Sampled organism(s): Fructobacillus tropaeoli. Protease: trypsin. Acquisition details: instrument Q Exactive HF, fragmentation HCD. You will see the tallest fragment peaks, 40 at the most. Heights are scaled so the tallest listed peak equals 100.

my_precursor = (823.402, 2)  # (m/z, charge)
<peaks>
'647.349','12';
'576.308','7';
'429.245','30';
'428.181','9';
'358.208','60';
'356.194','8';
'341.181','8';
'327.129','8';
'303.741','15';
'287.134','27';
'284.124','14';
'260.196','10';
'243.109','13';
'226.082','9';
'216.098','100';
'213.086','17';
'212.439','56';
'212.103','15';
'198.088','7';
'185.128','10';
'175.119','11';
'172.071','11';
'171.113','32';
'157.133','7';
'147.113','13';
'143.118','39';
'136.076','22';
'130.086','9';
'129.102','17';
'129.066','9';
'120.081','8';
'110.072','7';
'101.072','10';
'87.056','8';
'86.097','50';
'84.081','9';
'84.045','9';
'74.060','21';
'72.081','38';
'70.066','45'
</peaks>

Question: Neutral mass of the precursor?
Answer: In daltons, 1644.789, from (m/z − 1.00728) × 2.

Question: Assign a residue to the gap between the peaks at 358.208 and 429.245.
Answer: The step is 71.037; alanine (A) has residue mass 71.037 and matches it.

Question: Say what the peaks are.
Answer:
m/z 147.113: y(1) +K
m/z 358.208: y(3) +PN
m/z 429.245: y(4) +A
m/z 576.308: y(5) +F
m/z 647.349: y(6) +A
m/z 216.098: b(2) +TN
m/z 287.134: b(3) +A
m/z 129.102: y(1)-H2O
m/z 130.086: y(1)-NH3
m/z 341.181: y(3)-NH3
m/z 198.088: b(2)-H2O
m/z 74.060: a(1)
m/z 143.118: int VA-CO
m/z 171.113: int VA
m/z 212.103: int PN
m/z 213.086: int PD
m/z 284.124: int APD
m/z 327.129: int PDN
m/z 70.066: Imm-P
m/z 72.081: Imm-V
m/z 84.081: Imm-K-NH3
m/z 87.056: Imm-N
m/z 120.081: Imm-F

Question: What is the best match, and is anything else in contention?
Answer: TNAPDNTWVAFAPNK, 99%

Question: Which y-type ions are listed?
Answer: y1, y3, y4, y5 and y6.